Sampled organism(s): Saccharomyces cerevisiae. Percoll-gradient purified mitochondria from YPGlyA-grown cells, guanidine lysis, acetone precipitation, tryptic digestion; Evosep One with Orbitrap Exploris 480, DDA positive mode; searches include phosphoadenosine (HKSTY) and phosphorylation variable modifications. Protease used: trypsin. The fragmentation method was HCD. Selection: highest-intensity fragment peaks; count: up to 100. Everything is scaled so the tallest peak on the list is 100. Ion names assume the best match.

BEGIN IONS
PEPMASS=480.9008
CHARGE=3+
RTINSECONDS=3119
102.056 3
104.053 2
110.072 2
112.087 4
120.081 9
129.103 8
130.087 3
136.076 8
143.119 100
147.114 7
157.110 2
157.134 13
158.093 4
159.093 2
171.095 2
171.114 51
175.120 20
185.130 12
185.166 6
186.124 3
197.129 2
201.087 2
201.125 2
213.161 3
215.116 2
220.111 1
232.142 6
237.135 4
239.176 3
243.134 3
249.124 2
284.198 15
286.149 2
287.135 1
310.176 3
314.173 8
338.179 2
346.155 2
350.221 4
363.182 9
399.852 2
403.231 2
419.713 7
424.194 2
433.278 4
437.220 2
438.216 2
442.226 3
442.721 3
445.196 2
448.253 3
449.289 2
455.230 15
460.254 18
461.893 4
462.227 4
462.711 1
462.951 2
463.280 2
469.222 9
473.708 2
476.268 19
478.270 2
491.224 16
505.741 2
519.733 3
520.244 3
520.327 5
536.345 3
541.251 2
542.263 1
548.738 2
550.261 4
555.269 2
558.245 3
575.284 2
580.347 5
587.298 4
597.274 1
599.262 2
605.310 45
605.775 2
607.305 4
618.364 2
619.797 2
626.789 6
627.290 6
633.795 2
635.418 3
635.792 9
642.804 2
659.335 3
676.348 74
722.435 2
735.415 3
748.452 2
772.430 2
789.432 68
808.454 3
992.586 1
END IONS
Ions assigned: immonium E (102.056); immonium R-NH3 (112.087); immonium Y (136.076); a2+ (143.119); y1-H2O+ (157.110); y1-NH3+ (158.093); b2+ (171.114); y1+ (175.120); y2-H2O+ (286.149); y2-NH3+ (287.135); y3+ (403.231); y11+++ (424.194); y7++ (445.196); y4+ (460.254); y12+++ (461.893); y12+++ isotope (462.227); y9-H2O++ (541.251); y9++ (550.261); y11-H2O++ (626.789); y11-H2O++ isotope (627.290); y11++ (635.792)
Possible peptides:
1) GLGNPLLYDGVER with a calcium ion in place of two protons (+37.947 Da); the site is not settled: 0.90
Source protein: Cytochrome b-c1 complex subunit 2, mitochondrial (QCR2, P07257)
Protein's organism: Saccharomyces cerevisiae
Precursor neutral mass: 1439.681 Da